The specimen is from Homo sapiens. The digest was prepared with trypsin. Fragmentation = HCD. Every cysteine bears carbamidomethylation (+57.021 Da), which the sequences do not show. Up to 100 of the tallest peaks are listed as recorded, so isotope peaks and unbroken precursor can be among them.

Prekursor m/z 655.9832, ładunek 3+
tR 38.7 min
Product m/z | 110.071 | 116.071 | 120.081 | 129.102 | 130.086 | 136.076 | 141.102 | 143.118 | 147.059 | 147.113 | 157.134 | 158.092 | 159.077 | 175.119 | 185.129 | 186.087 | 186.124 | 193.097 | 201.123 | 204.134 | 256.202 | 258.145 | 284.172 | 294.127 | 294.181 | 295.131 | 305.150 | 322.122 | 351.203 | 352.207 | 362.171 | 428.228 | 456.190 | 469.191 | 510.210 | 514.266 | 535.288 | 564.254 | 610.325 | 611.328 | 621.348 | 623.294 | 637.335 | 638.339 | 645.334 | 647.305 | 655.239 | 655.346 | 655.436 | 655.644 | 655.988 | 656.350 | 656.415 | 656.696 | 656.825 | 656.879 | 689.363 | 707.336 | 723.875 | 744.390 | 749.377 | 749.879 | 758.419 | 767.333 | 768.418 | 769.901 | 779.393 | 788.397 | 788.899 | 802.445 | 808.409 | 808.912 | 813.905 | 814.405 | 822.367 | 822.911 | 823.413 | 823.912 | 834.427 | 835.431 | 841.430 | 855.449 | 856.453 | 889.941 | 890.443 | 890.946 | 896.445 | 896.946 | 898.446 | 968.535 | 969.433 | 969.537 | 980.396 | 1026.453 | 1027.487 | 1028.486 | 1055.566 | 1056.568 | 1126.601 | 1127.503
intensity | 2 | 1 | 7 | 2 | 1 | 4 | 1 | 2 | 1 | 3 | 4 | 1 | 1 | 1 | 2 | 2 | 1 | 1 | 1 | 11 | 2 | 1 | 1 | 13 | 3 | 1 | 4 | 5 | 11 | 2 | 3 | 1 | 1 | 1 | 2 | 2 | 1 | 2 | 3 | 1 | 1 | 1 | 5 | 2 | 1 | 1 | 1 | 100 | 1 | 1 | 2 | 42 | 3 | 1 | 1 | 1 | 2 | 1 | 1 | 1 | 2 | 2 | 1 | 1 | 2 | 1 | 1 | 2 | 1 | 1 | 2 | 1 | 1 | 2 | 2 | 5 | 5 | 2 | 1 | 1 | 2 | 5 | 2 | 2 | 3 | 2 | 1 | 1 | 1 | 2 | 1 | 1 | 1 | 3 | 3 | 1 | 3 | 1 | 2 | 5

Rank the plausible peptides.
(+43.01)-MFFGEGQASLSFSHLHK
Chance of being right: 99%

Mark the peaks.
294.127 a2, 120.081 Imm-F, 322.122 b2, 822.911 y15 2+, 823.413 y15 2+ iso1, 855.449 y7, 1055.566 y9, 147.113 y1, 749.377 y14 2+, 749.879 y14 2+ iso1, 856.453 y7 iso1, 129.102 y1-H2O, 814.405 y15-NH3 2+, 1126.601 y10, 768.418 y6, 823.912 y15 2+ iso2, 968.535 y8, 110.071 Imm-H, 130.086 y1-NH3, 469.191 b3, 284.172 y2, 295.131 a2 iso1, 1056.568 y9 iso1, 621.348 y5, 896.946 y16 2+ iso1, 813.905 y15-H2O 2+, 147.059 a1, 896.445 y16 2+, 980.396 b9-H2O, 969.537 y8 iso1, 428.228 y7 2+

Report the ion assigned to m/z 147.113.
Ion: y1. m/z: 147.113. Corresponds to the last residue (K), charge 1+.

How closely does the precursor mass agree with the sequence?
Taking 655.9807 as the calculated m/z, the error equals +3.8 ppm.

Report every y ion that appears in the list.
y1, y2, y5, y6, y7, y8, y9, y10, y14, y15 and y16.

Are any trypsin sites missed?
No, none.